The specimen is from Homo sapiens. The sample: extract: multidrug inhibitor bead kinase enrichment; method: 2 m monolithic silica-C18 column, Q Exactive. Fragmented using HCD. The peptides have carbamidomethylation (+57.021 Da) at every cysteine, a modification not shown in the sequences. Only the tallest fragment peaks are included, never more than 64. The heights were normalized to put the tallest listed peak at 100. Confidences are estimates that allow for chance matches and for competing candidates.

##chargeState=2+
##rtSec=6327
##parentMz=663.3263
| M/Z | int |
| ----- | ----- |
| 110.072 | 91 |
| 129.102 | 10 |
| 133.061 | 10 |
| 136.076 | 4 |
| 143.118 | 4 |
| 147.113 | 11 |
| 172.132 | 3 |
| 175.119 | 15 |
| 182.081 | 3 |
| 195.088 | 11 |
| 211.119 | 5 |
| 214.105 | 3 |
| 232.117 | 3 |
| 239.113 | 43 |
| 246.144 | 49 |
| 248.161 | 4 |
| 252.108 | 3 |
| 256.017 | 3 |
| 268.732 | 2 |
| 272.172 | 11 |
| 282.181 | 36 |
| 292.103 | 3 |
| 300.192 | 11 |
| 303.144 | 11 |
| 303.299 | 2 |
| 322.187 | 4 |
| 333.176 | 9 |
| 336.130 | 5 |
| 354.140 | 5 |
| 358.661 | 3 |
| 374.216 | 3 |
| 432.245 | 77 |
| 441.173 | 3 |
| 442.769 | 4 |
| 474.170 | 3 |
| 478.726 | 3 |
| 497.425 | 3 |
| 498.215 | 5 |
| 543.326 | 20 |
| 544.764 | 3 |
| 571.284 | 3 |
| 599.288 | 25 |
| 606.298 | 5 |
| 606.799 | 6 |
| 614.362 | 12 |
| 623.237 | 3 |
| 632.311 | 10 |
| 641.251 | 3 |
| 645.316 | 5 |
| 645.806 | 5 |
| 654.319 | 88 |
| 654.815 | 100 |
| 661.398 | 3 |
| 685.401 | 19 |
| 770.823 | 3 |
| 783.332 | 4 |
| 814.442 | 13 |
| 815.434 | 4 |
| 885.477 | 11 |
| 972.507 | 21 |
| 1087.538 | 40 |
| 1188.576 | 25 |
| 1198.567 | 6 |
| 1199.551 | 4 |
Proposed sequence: HTDSAEAAPGTIR
Probability: 99%
Chemical formula: C54H88N18O21
Explained intensity: 57%
Bond coverage: 9 of 12
Organism: Homo sapiens
Order not fixed by the main ion series: P9-I12
Ions assigned: 110.072 H immonium | 175.119 y1 | 211.119 a2 | 239.113 b2 | 336.130 b3-H2O | 354.140 b3 | 441.173 b4 | 543.326 y5 | 614.362 y6 | 623.237 b6-H2O | 641.251 b6 | 654.319 prec-H2O(2+) | 654.815 prec-NH3(2+) | 685.401 y7 | 783.332 b8 | 814.442 y8 | 885.477 y9 | 972.507 y10 | 1087.538 y11 | 1188.576 y12